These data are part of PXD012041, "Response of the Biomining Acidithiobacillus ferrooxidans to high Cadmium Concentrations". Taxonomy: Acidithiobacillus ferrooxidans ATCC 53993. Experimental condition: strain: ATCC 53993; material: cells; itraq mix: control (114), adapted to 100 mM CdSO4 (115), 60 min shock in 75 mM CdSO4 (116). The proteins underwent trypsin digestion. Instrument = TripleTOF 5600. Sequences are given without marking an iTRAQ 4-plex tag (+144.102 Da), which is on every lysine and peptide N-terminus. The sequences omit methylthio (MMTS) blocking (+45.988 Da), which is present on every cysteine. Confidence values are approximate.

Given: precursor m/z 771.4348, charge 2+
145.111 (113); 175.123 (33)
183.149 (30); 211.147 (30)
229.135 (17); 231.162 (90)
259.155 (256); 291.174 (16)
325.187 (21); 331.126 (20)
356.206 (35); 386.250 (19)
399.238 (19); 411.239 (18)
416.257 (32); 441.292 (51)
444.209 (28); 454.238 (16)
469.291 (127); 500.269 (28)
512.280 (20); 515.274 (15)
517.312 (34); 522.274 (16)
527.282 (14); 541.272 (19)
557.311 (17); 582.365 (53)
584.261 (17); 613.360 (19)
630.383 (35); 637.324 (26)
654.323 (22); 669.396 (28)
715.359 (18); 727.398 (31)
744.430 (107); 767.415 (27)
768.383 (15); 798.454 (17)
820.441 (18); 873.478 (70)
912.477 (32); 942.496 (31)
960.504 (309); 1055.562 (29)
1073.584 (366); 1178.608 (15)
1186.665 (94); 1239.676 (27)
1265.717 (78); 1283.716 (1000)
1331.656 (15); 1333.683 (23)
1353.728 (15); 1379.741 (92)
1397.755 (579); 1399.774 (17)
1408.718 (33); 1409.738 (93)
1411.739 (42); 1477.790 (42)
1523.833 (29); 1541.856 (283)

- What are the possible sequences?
    NPILSENLTGLAR (confident, 99%)

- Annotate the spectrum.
  1283.716 = y12, 1073.584 = y10, 960.504 = y9, 1541.856 = parent, 259.155 = b1, 469.291 = b3, 744.430 = y7, 1186.665 = y11, 231.162 = a1, 1265.717 = y12-H2O, 873.478 = y8, 582.365 = b4, 441.292 = a3, 630.383 = y6, 356.206 = b2, 517.312 = y5, 416.257 = y4, 912.477 = b7, 942.496 = y9-H2O, 727.398 = y7-NH3, 1055.562 = y10-H2O, 669.396 = b5, 500.269 = y5-NH3, 613.360 = y6-NH3, 399.238 = y4-NH3, 798.454 = b6

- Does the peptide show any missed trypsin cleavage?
  No site was missed.

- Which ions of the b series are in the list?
  b1, b2, b3, b4, b5, b6 and b7.

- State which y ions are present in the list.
  y4, y5, y6, y7, y8, y9, y10, y11 and y12.